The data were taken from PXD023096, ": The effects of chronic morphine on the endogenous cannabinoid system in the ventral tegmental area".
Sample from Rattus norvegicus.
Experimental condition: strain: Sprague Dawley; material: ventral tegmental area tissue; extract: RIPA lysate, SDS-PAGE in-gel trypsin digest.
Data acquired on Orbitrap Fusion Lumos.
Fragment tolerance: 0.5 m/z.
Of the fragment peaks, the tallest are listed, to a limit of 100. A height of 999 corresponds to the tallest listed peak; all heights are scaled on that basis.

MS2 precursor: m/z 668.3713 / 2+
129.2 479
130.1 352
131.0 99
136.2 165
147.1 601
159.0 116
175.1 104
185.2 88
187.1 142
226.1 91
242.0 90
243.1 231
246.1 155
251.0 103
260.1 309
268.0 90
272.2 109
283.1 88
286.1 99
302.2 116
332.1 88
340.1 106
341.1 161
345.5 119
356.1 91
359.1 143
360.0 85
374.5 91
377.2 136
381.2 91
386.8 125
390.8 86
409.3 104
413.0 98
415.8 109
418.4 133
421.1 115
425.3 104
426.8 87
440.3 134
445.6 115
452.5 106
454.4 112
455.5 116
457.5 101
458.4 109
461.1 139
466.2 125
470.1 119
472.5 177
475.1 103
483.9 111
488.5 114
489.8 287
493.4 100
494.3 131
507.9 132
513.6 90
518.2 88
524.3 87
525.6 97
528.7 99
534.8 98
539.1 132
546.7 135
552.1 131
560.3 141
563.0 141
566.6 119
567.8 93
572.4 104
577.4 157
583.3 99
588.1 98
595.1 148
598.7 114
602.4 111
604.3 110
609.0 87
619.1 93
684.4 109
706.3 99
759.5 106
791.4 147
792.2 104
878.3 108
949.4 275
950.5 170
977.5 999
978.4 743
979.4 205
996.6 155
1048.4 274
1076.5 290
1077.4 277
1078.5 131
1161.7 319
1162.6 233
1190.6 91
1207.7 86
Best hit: [Acetyl]-VGQT[Phospho]KEVLVIK
Match probability: 80%
Alternatives: anything else - 20%
Precursor neutral mass: 1334.728 Da
Peaks accounted for: 129.2 (y1-H2O+) | 147.1 (y1+) | 243.1 (y2-NH3+) | 260.1 (y2+) | 359.1 (y3+) | 472.5 (y4+) | 977.5 (b8+) | 978.4 (b8+ iso1) | 1076.5 (b9+)